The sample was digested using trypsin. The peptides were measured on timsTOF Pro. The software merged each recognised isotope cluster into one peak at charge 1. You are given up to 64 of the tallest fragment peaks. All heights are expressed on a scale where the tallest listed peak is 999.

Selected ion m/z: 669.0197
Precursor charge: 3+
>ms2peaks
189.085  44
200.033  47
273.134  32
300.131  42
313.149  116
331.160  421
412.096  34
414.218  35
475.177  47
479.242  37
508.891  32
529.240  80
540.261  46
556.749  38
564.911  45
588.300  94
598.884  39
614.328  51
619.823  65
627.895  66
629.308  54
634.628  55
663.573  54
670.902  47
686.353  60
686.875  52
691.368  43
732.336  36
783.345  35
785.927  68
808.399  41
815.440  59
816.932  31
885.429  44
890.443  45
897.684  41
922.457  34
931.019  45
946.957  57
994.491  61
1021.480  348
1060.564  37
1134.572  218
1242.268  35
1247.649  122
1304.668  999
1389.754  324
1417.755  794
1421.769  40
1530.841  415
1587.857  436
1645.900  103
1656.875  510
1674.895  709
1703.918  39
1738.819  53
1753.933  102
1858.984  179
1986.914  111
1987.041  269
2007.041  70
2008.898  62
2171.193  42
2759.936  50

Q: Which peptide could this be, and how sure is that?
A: HYLDQLNHILGILGSPSQ (confident)

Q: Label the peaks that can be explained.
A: 273.134 [a2], 313.149 [y3-H2O], 331.160 [y3], 414.218 [b3], 529.240 [b4], 588.300 [y6], 785.927 [b14-NH3++], 1021.480 [b8], 1134.572 [b9], 1247.649 [b10], 1304.668 [b11], 1389.754 [a12], 1417.755 [b12], 1530.841 [b13], 1587.857 [b14], 1656.875 [b15-H2O], 1674.895 [b15], 1753.933 [b16-H2O], 1858.984 [b17]